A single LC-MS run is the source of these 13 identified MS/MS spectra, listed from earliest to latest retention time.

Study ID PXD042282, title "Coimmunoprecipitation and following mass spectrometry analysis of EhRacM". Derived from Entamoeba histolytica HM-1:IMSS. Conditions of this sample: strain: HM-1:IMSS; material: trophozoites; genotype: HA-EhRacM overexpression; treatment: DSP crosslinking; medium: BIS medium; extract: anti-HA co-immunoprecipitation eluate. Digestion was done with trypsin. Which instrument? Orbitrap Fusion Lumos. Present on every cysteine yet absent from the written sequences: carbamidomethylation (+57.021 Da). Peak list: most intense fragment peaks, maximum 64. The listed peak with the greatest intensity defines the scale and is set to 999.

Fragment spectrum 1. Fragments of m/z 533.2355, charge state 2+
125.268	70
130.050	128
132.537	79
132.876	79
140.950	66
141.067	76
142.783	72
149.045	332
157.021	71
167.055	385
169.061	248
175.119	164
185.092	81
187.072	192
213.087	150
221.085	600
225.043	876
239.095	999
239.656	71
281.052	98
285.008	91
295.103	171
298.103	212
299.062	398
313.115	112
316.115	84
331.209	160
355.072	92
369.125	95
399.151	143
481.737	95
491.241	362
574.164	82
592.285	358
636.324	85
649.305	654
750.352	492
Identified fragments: y1 = 175.119, y3 = 331.209, y4 = 491.241, y5 = 592.285, y6 = 649.305, y7 = 750.352, b2 = 187.072, b3 = 316.115, b2-18 = 169.061, b3-18 = 298.103, b4-18 = 399.151
Best match: EGETGTCGVR (confident, 99%)
Precursor error: +0.7 ppm
Intensity explained: 36%
Organism: Entamoeba histolytica
Observed mass: 1064.456 Da

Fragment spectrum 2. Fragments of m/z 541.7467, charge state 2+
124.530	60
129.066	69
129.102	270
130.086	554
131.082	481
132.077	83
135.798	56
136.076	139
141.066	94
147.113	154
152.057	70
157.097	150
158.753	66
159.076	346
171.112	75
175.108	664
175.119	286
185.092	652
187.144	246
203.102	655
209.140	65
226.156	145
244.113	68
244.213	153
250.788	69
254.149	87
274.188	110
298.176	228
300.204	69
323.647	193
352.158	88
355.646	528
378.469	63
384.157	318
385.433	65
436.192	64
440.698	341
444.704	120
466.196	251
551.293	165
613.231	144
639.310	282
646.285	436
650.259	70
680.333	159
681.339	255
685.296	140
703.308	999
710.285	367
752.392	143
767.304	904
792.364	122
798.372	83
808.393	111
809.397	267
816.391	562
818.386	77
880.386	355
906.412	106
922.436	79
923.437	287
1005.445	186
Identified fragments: y1 = 147.113, y4 = 466.196, y5 = 613.231, y6 = 710.285, y6^2 = 355.646, y7 = 767.304, y7^2 = 384.157, y8 = 880.386, y8^2 = 440.698, b2 = 203.102, y1-18 = 129.102, y1-17 = 130.086, y6-64 = 646.285, y6-64^2 = 323.647, y7-64 = 703.308, y7-64^2 = 352.158, y8-64 = 816.391, b2-18 = 185.092, b3-18 = 298.176, a2 = 175.108, internal LG = 171.112
Best match: TTLGPM[+15.9949]GM[+15.9949]DK (confident, 99%)
Precursor error: +0.4 ppm
Intensity explained: 60%
Organism: Entamoeba histolytica
Observed mass: 1081.479 Da

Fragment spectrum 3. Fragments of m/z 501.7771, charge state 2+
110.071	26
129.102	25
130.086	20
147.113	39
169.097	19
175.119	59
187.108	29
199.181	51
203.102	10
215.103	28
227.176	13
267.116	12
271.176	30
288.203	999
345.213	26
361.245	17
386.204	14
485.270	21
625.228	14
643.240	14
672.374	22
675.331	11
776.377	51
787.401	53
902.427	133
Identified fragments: y1 = 147.113, y3 = 345.213, y6 = 675.331, y7 = 776.377, b2 = 227.176, y1-18 = 129.102, y1-17 = 130.086, a2 = 199.181
Best match: LLTSDQPTK (fairly confident, 90%)
Precursor error: +0.3 ppm
Intensity explained: 14%
Organism: Entamoeba histolytica
Observed mass: 1001.540 Da

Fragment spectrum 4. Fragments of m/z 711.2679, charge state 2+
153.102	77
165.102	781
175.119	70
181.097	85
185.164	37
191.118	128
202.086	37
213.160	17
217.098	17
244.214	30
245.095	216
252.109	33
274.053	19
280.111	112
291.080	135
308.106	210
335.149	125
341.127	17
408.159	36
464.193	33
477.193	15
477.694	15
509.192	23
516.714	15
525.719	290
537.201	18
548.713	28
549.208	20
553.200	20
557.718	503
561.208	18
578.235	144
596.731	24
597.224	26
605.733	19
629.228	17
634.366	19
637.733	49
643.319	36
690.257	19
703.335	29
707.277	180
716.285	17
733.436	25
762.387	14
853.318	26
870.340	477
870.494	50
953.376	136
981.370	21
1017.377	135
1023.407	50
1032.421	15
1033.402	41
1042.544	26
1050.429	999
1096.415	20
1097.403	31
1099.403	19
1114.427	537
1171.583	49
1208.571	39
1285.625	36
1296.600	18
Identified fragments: y1 = 175.119, y2 = 335.149, y3 = 464.193, y4 = 578.235, y5 = 707.277, y6 = 870.340, y7 = 1017.377, y7^2 = 509.192, y8 = 1114.427, y8^2 = 557.718, y9^2 = 637.733, b2 = 308.106, y4-17 = 561.208, y5-17 = 690.257, y6-17 = 853.318, y7-64 = 953.376, y7-64^2 = 477.193, y8-64 = 1050.429, y8-18 = 1096.415, y8-17 = 1097.403, y8-64^2 = 525.719, y8-18^2 = 548.713, y8-17^2 = 549.208, y9-64^2 = 605.733, a2 = 280.111, internal PM[+15.9949]-28 = 217.098, internal PM[+15.9949] = 245.095, internal PM[+15.9949]Y = 408.159, internal PM[+15.9949]YE = 537.201, y7-64^2 iso1 = 477.694
Best match: FCPM[+15.9949]YENECR (confident, 99%)
Precursor error: +0.2 ppm
Intensity explained: 69%
Organism: Entamoeba histolytica
Observed mass: 1420.521 Da

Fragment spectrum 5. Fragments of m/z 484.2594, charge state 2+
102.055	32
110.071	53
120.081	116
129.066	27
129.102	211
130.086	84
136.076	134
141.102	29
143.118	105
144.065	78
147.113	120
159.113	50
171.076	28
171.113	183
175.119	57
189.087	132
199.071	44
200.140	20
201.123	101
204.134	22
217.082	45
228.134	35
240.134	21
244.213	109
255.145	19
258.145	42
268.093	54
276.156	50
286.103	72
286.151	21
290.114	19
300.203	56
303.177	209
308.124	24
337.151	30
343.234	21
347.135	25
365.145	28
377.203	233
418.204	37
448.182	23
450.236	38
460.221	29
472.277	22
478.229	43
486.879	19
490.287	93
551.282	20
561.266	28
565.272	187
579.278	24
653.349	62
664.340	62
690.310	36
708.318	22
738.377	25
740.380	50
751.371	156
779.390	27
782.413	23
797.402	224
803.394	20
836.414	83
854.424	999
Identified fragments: y1 = 147.113, y2 = 276.156, y3 = 377.203, y4 = 490.287, y5 = 653.349, y6 = 740.380, y7 = 797.402, y8 = 854.424, b2 = 171.113, b3 = 228.134, b5 = 478.229, y1-18 = 129.102, y1-17 = 130.086, y2-18 = 258.145, y4-18 = 472.277, y7-18 = 779.390, y8-18 = 836.414, b5-18 = 460.221, b8-18 = 803.394, a2 = 143.118, a3 = 200.140, a5 = 450.236, internal GSY-18 = 290.114, internal GSY = 308.124, internal GGSY = 365.145, imm(E) = 102.055, imm(Y) = 136.076
Best match: IGGSYLTEK (confident, 99%)
Precursor error: +2.1 ppm
Intensity explained: 59%
Organism: Entamoeba histolytica
Observed mass: 966.504 Da

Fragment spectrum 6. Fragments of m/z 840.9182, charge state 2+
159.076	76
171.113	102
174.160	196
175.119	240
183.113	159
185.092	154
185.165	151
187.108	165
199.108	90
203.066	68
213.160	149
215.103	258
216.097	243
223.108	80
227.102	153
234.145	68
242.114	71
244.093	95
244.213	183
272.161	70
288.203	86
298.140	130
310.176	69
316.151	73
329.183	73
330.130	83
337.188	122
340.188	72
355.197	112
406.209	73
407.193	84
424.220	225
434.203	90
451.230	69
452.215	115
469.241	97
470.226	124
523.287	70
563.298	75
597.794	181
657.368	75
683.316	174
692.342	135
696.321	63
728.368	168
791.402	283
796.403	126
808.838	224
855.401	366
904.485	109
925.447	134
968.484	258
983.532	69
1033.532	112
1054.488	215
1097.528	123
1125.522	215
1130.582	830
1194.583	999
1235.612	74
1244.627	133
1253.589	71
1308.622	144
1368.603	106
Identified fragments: y1 = 175.119, y2 = 288.203, y4 = 563.298, y5 = 692.342, y6 = 855.401, y7 = 968.484, y8 = 1097.528, y9 = 1194.583, y9^2 = 597.794, y10 = 1308.622, b2 = 171.113, b3 = 272.161, y6-64 = 791.402, y7-64 = 904.485, y8-64 = 1033.532, y9-64 = 1130.582, y10-64 = 1244.627, b4-18 = 355.197, b5-18 = 469.241, b5-17 = 470.226, b7-17 = 696.321, internal PEI = 340.188
Best match: LGTTNPEIYEM[+15.9949]QIR (confident, 99%)
Precursor error: +1.8 ppm
Intensity explained: 47%
Organism: Entamoeba histolytica
Observed mass: 1679.822 Da
Probably co-isolated: VDVDQAEEICVNYK, 2+, precursor 841.39. Ions: b2 = 215.103, y2 = 310.176, y3 = 424.220, y4 = 523.287, y5 = 683.316, y6 = 796.403, y7 = 925.447, y8 = 1054.488, y9 = 1125.522, y10 = 1253.589, y11 = 1368.603

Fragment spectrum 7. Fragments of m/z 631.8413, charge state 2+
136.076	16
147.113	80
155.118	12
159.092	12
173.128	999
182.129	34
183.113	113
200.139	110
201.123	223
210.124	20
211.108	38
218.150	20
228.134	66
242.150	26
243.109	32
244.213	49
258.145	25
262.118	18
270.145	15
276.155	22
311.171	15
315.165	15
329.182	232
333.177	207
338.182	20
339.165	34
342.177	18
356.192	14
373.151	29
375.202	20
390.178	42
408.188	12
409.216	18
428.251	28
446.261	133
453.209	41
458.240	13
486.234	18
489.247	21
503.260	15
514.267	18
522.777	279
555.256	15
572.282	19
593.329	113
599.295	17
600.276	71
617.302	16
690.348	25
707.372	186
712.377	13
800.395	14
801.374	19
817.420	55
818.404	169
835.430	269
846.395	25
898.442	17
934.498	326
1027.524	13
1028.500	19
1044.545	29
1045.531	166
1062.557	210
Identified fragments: y1 = 147.113, y2 = 276.155, y3 = 333.177, y4 = 446.261, y5 = 593.329, y6 = 707.372, y7 = 835.430, y8 = 934.498, y9 = 1062.557, b2 = 201.123, b3 = 329.182, b4 = 428.251, b7 = 817.420, y2-18 = 258.145, y3-18 = 315.165, y6-17 = 690.348, y7-17 = 818.404, y7-18^2 = 409.216, y9-18 = 1044.545, y9-17 = 1045.531, y9-18^2 = 522.777, b2-18 = 183.113, b3-18 = 311.171, b7-17 = 800.395, a2 = 173.128, internal QV-28 = 200.139, internal QV = 228.134, internal IQ = 242.150, internal QN = 243.109, internal NF = 262.118, internal VQN = 342.177, internal QVQ = 356.192, internal NFL = 375.202, internal QNF = 390.178, internal VQNF = 489.247, internal QNFL = 503.260
Best match: SIQVQNFLGEK (confident, 99%)
Precursor error: +1.1 ppm
Intensity explained: 87%
Observed mass: 1261.668 Da

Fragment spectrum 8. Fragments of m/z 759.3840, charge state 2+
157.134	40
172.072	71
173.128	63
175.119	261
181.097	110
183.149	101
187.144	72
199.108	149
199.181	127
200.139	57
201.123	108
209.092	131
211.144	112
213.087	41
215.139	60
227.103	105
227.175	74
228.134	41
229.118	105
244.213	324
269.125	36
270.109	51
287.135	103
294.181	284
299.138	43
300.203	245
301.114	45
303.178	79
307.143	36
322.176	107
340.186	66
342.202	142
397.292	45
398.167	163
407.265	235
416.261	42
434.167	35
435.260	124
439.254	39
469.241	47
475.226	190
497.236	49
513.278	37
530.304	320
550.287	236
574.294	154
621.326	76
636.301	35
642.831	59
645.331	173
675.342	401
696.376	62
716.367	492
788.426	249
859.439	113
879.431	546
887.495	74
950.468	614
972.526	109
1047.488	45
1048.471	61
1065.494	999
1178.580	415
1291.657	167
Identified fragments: y1 = 175.119, y2 = 303.178, y3 = 416.261, y4 = 530.304, y5 = 645.331, y6 = 716.367, y7 = 879.431, y8 = 950.468, y9 = 1065.494, y10 = 1178.580, y11 = 1291.657, b2 = 227.103, b3 = 340.186, y4-17 = 513.278, y9-18 = 1047.488, y9-17 = 1048.471, b2-18 = 209.092, b3-18 = 322.176, b4-18 = 435.260, b5-18 = 550.287, b6-18 = 621.326, a2 = 199.108, internal PL-28 = 183.149, internal LL-28 = 199.181, internal NI-28 = 200.139, internal LD-28 = 201.123, internal PL = 211.144, internal LL = 227.175, internal NI = 228.134, internal LD = 229.118, internal ADN = 301.114, internal LLD = 342.202, internal PLLD = 439.254
Best match: EPLLDAYADNIQR (confident, 99%)
Precursor error: +0.8 ppm
Intensity explained: 63%
Organism: Entamoeba histolytica
Observed mass: 1516.753 Da

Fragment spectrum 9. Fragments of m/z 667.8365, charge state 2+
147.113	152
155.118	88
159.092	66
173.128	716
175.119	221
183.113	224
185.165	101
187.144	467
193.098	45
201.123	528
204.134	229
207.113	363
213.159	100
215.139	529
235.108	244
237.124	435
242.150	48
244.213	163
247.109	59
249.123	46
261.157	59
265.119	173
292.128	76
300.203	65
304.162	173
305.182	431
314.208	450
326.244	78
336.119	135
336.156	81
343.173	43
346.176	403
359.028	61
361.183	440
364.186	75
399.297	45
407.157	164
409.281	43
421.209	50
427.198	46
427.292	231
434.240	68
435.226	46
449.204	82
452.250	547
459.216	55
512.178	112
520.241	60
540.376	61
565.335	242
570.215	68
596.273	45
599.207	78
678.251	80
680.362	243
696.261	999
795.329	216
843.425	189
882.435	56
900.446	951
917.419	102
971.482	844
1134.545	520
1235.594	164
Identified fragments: y1 = 147.113, y2 = 204.134, y3 = 305.182, y4 = 452.250, y5 = 565.335, y6 = 680.362, y7 = 843.425, y8 = 900.446, y9 = 971.482, y10 = 1134.545, y11 = 1235.594, b2 = 201.123, b3 = 364.186, b4 = 435.226, y4-18 = 434.240, y8-18 = 882.435, b2-18 = 183.113, b3-18 = 346.176, a2 = 173.128, internal YA-28 = 207.113, internal YA = 235.108, internal TY-28 = 237.124, internal TY-18 = 247.109, internal FT = 249.123, internal TY = 265.119, internal YAG = 292.128, internal GYD = 336.119, internal TYA = 336.156, internal AGYD = 407.157, internal GYDI = 449.204
Best match: VTYAGYDIFTGK (confident, 99%)
Precursor error: +2.3 ppm
Intensity explained: 61%
Organism: Entamoeba histolytica
Observed mass: 1333.658 Da

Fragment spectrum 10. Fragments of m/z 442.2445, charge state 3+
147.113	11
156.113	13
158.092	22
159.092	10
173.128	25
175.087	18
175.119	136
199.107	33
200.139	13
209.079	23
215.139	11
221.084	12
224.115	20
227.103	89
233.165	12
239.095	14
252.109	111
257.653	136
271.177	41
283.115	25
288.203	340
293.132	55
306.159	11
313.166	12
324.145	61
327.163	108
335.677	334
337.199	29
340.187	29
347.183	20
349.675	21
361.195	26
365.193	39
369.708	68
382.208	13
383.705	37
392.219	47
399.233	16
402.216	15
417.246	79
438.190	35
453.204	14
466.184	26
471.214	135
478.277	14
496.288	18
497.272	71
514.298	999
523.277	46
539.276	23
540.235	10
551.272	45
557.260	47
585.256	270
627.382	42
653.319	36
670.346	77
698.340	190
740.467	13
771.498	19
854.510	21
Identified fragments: y1 = 175.119, y2 = 288.203, y3 = 417.246, y4 = 514.298, y4^2 = 257.653, y5 = 627.382, y6 = 740.467, y7 = 854.510, y8^2 = 496.288, b3 = 471.214, b4 = 585.256, b4^2 = 293.132, b5 = 698.340, b5^2 = 349.675, y1-17 = 158.092, y2-17 = 271.177, y3-18 = 399.233, y4-17 = 497.272, b3-18 = 453.204, b3-18^2 = 227.103, a2 = 306.159, a4 = 557.260, a5 = 670.346, internal HN-28 = 224.115, internal HN = 252.109, internal WH = 324.145, internal LPE = 340.187, internal HNI = 365.193, internal WHN = 438.190, internal HNIL = 478.277, internal WHNI = 551.272, imm(W) = 159.092
Best match: FWHNILPEIR (confident, 99%)
Precursor error: +2.2 ppm
Intensity explained: 75%
Organism: Entamoeba histolytica
Observed mass: 1323.712 Da

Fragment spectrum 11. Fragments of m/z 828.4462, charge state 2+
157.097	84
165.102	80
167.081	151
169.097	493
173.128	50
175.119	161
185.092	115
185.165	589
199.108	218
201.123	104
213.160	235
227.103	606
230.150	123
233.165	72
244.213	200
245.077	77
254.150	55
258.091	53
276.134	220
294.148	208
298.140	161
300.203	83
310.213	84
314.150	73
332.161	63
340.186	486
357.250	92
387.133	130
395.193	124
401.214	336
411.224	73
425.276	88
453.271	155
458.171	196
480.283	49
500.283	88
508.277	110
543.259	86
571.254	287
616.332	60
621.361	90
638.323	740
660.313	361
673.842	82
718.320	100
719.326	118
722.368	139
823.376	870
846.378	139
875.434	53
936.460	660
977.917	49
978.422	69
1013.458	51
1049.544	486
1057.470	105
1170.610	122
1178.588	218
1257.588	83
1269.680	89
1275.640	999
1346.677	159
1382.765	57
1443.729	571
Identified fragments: y1 = 175.119, y3 = 401.214, y4 = 500.283, y5 = 660.313, y6 = 823.376, y7 = 936.460, y8 = 1049.544, y9 = 1178.588, y10 = 1275.640, y10^2 = 638.323, y11 = 1346.677, y11^2 = 673.842, y12 = 1443.729, y12^2 = 722.368, b2 = 213.160, b3 = 310.213, a2 = 185.165, internal PA = 169.097, internal PE-28 = 199.108, internal PE = 227.103, internal APE = 298.140, internal PEL = 340.186, internal PAPE = 395.193, internal APEL = 411.224, internal PELL = 453.271, internal PAPEL = 508.277, internal PELLY = 616.332, internal PAPELL = 621.361
Best match: VIPAPELLYCVPER (confident, 99%)
Precursor error: +1.6 ppm
Intensity explained: 71%
Observed mass: 1654.878 Da

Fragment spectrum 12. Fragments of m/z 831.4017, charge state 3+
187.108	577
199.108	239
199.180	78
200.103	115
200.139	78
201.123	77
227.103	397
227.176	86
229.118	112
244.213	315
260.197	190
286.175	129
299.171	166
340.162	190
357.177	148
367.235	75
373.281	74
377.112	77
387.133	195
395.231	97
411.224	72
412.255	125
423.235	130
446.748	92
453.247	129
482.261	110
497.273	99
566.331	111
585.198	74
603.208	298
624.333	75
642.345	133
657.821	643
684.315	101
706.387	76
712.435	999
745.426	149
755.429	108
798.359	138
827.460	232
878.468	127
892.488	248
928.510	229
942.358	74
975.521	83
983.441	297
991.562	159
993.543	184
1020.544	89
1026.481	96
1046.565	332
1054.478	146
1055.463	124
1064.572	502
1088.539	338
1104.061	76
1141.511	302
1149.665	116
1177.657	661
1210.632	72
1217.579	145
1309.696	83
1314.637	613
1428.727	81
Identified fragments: y3 = 411.224, y4 = 482.261, y6 = 684.315, y7 = 798.359, y9 = 983.441, y10 = 1054.478, y11 = 1141.511, b2 = 200.103, b3 = 299.171, b4 = 412.255, b7 = 745.426, b8 = 892.488, b4-17 = 395.231
Best match: QAVIIGYFSDASVSAGQNSDATYK (confident, 99%)
Precursor error: -1.4 ppm
Intensity explained: 17%
Organism: Entamoeba histolytica
Observed mass: 2491.183 Da

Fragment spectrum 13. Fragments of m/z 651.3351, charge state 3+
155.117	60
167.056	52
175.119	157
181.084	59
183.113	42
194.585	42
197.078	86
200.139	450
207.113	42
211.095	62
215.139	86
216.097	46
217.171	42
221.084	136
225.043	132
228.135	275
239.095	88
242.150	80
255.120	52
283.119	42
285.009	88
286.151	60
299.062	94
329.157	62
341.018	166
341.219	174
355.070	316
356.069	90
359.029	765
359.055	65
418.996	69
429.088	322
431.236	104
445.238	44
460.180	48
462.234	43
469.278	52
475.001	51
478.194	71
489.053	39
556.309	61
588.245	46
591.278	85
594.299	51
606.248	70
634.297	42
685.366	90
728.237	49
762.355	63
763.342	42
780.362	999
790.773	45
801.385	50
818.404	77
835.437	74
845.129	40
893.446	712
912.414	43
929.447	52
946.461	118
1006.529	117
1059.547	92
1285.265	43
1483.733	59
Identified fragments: y1 = 175.119, y3 = 431.236, y4 = 594.299, y6 = 780.362, y7 = 893.446, y8 = 1006.529, b2 = 228.135, b3 = 341.219, b4 = 469.278, b5 = 556.309, b7 = 818.404, b8 = 946.461, b9 = 1059.547, y2-17 = 286.151, y5-17 = 634.297, y6-18 = 762.355, y6-17 = 763.342, b6-18 = 685.366, b7-17 = 801.385, a2 = 200.139, internal QS = 216.097, internal IQ = 242.150, internal QSFD = 478.194
Best match: NLIQSFDQIIEGYQQR (confident, 99%)
Precursor error: +1.8 ppm
Intensity explained: 51%
Organism: Entamoeba histolytica
Observed mass: 1950.983 Da